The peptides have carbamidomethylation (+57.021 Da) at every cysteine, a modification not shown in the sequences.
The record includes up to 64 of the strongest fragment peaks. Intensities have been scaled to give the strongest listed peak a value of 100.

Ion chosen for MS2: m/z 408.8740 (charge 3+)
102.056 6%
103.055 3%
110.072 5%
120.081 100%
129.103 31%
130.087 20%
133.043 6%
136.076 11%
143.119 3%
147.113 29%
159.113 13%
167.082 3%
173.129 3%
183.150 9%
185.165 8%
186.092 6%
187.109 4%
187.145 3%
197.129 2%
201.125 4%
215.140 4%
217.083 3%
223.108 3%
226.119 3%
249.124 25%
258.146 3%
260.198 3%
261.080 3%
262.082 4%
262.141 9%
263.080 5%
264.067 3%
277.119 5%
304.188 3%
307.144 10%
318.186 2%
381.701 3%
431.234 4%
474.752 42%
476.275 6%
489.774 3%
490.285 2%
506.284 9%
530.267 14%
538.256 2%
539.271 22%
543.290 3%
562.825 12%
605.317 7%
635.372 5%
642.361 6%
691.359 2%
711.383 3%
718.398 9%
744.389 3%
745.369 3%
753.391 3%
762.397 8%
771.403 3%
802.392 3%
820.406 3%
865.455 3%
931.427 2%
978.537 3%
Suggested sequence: FESVAREVCK [99%]
Chemical formula: C52H85N15O17S
Monoisotopic mass: 1223.5969 Da
Precursor mass error: +2.7 ppm
Explained intensity: 65%
From protein: Golgi apparatus protein 1 (GLG1, Q92896)
Residues: 172-181
Protein's organism: Homo sapiens
Matched peaks:
102.056 6% (immonium E)
103.055 3% (n/a)
110.072 5% (n/a)
120.081 100% (immonium F)
129.103 31% (y1-H2O)
130.087 20% (y1-NH3)
133.043 6% (immonium C(cam))
136.076 11% (n/a)
143.119 3% (n/a)
147.113 29% (y1)
159.113 13% (internal SV-CO)
167.082 3% (n/a)
173.129 3% (n/a)
183.150 9% (n/a)
185.165 8% (n/a)
186.092 6% (n/a)
187.109 4% (internal SV)
187.145 3% (n/a)
197.129 2% (n/a)
201.125 4% (n/a)
215.140 4% (n/a)
217.083 3% (internal ES)
223.108 3% (n/a)
226.119 3% (n/a)
249.124 25% (a2)
258.146 3% (internal SVA)
260.198 3% (n/a)
261.080 3% (n/a)
262.082 4% (n/a)
262.141 9% (n/a)
263.080 5% (n/a)
264.067 3% (n/a)
277.119 5% (b2)
304.188 3% (n/a)
307.144 10% (y2)
318.186 2% (n/a)
381.701 3% (y6++)
431.234 4% (y7++)
474.752 42% (y8++)
476.275 6% (n/a)
489.774 3% (n/a)
490.285 2% (n/a)
506.284 9% (n/a)
530.267 14% (y9-H2O++)
538.256 2% (n/a)
539.271 22% (y9++)
543.290 3% (n/a)
562.825 12% (n/a)
605.317 7% (n/a)
635.372 5% (n/a)
642.361 6% (n/a)
691.359 2% (y5)
711.383 3% (n/a)
718.398 9% (n/a)
744.389 3% (y6-H2O)
745.369 3% (y6-NH3)
753.391 3% (n/a)
762.397 8% (y6)
771.403 3% (n/a)
802.392 3% (n/a)
820.406 3% (n/a)
865.455 3% (n/a)
931.427 2% (n/a)
978.537 3% (n/a)

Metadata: The sample under study is from Homo sapiens. Sample conditions: material: colorectal tissue, microdissected cells (FFPE); clinical group: adenoma. Protein cleavage by trypsin. Peptide fragmentation: HCD.